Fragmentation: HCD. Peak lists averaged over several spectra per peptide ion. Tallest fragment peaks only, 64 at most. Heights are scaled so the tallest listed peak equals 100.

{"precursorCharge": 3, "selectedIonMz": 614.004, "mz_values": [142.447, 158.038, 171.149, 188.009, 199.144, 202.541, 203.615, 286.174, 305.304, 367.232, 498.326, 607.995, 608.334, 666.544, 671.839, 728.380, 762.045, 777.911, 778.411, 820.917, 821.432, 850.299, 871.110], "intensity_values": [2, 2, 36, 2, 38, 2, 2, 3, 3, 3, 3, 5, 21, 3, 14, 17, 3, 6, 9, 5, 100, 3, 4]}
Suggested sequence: VVSVLTVLH(+15.99)QDW(+15.99)LNGK
Certainty: high
Modified residues: oxidation on H9 and oxidation on W12
Share of listed intensity explained: 90%
Cleavages seen: 4 of 15
Interpreted peaks:
- y(14) 2+, 821.43
- b(2), 199.14
- a(2), 171.15
- prec-NH3 3+, 608.33
- y(12) 2+, 728.38
- y(11) 2+, 671.84
- y(13) 2+ iso1, 778.41
- y(13) 2+, 777.91
- prec-H2O 3+, 608.00
- b(4)-H2O, 367.23
- b(3), 286.17
- b(5), 498.33